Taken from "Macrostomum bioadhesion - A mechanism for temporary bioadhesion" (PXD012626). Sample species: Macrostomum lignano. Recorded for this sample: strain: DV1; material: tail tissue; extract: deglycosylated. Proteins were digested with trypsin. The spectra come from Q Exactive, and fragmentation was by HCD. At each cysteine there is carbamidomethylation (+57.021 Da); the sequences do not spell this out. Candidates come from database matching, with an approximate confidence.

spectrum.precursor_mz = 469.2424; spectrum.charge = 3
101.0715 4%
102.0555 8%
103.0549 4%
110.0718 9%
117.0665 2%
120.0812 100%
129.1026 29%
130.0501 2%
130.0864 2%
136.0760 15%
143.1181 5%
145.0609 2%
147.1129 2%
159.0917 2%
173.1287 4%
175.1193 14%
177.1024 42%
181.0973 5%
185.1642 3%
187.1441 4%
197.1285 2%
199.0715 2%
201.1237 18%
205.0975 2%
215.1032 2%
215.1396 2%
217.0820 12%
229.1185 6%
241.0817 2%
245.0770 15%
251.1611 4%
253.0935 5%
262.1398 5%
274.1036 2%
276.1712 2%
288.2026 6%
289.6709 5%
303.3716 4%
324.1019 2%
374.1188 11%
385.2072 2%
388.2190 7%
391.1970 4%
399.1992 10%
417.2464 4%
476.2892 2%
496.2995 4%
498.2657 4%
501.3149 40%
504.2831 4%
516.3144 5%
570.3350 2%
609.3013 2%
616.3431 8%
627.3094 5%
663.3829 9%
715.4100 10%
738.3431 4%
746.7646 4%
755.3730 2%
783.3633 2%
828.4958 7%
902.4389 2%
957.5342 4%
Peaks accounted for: y1 +K 147.1129, y2 +D 262.1398, y3 +H 399.1992, y4 +V 498.2657, y5 +E 627.3094, y6 +Q 755.3730, y7 +F 902.4389, b2 +FK 276.1712, b3 +D 391.1970, b4 +I 504.2831, y1-H2O 129.1026, y1-NH3 130.0864, y5-H2O 609.3013, y6-NH3 738.3431, a4 476.2892, imm. Q 101.0715, imm. E 102.0555, imm. H 110.0718, imm. F 120.0812
Top hit: FKDIFQEVHDK
Confidence: 0.99
Monoisotopic mass: 1404.7038 Da | Intensity explained: 39% | Cleavages seen: 9 of 10 | Residues whose order the peaks leave open: F1-K2